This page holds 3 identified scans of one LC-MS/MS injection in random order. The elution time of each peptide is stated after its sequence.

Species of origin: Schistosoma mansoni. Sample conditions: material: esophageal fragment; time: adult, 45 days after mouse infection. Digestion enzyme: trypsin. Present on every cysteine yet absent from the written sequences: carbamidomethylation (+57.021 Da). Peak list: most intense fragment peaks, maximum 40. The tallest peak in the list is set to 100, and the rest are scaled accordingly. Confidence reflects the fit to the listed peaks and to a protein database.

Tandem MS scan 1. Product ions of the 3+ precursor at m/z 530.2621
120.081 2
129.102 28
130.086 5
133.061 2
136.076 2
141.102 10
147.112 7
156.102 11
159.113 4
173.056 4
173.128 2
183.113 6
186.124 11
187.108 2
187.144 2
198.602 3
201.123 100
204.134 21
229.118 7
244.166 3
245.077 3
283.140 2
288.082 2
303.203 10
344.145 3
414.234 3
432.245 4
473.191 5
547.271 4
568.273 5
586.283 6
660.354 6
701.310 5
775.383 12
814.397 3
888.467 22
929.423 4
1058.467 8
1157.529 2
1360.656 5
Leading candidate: DIN(deam)GDGKLDLDEVGK
Estimated confidence: high
Fragment annotation:
120.081 2 unassigned
129.102 28 y1-H2O
130.086 5 y1-NH3
133.061 2 unassigned
136.076 2 unassigned
141.102 10 unassigned
147.112 7 y1
156.102 11 unassigned
159.113 4 unassigned
173.056 4 int N(deam)G
173.128 2 unassigned
183.113 6 unassigned
186.124 11 y2-H2O
187.108 2 y2-NH3
187.144 2 unassigned
198.602 3 unassigned
201.123 100 a2
204.134 21 y2
229.118 7 b2
244.166 3 unassigned
245.077 3 int DE
283.140 2 unassigned
288.082 2 int N(deam)GD
303.203 10 y3
344.145 3 b3
414.234 3 y4-H2O
432.245 4 y4
473.191 5 unassigned
547.271 4 y5
568.273 5 unassigned
586.283 6 unassigned
660.354 6 y6
701.310 5 b7
775.383 12 y7
814.397 3 b8
888.467 22 y8
929.423 4 b9
1058.467 8 unassigned
1157.529 2 b11
1360.656 5 y13
Elution time: 45.6 minutes

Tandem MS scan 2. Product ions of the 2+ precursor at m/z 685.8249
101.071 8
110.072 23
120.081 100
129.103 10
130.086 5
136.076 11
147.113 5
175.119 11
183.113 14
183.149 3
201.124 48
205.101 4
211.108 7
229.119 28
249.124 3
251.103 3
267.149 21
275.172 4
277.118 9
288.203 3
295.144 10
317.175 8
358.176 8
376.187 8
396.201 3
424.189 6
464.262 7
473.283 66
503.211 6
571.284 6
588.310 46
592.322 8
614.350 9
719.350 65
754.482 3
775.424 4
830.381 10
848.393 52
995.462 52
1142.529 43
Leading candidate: EVFFEMN(deam)GQLR
Estimated confidence: high
Fragment annotation:
101.071 8 immonium Q
110.072 23 unassigned
120.081 100 immonium F
129.103 10 unassigned
130.086 5 unassigned
136.076 11 unassigned
147.113 5 unassigned
175.119 11 y1
183.113 14 unassigned
183.149 3 unassigned
201.124 48 a2
205.101 4 unassigned
211.108 7 b2-H2O
229.119 28 b2
249.124 3 int FE-CO
251.103 3 unassigned
267.149 21 int FF-CO
275.172 4 unassigned
277.118 9 int FE
288.203 3 y2
295.144 10 int FF
317.175 8 unassigned
358.176 8 b3-H2O
376.187 8 b3
396.201 3 unassigned
424.189 6 int FFE
464.262 7 unassigned
473.283 66 y4
503.211 6 unassigned
571.284 6 y5-NH3
588.310 46 y5
592.322 8 unassigned
614.350 9 unassigned
719.350 65 y6
754.482 3 unassigned
775.424 4 unassigned
830.381 10 y7-H2O
848.393 52 y7
995.462 52 y8
1142.529 43 y9
Elution time: 59.9 minutes

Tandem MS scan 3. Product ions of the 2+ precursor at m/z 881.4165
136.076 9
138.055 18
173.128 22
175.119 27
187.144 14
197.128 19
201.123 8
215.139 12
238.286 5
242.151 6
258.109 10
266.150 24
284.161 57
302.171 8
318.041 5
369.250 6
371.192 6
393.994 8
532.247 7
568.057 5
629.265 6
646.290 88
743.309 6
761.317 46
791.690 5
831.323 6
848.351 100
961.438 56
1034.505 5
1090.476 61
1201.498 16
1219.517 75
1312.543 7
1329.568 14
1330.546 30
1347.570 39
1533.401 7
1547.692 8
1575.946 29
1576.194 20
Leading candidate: ITSIQEELSN(deam)NNNER
Estimated confidence: high
Fragment annotation:
136.076 9 unassigned
138.055 18 unassigned
173.128 22 int SI-CO
175.119 27 y1
187.144 14 a2
197.128 19 b2-H2O
201.123 8 int SI
215.139 12 b2
238.286 5 unassigned
242.151 6 int IQ
258.109 10 int QE
266.150 24 unassigned
284.161 57 b3-H2O
302.171 8 b3
318.041 5 unassigned
369.250 6 unassigned
371.192 6 int IQE
393.994 8 unassigned
532.247 7 y4
568.057 5 unassigned
629.265 6 y5-NH3
646.290 88 y5
743.309 6 y6-H2O
761.317 46 y6
791.690 5 unassigned
831.323 6 y7-NH3
848.351 100 y7
961.438 56 y8
1034.505 5 unassigned
1090.476 61 y9
1201.498 16 y10-H2O
1219.517 75 y10
1312.543 7 unassigned
1329.568 14 y11-H2O
1330.546 30 y11-NH3
1347.570 39 y11
1533.401 7 unassigned
1547.692 8 y13
1575.946 29 unassigned
1576.194 20 unassigned
Elution time: 40.7 minutes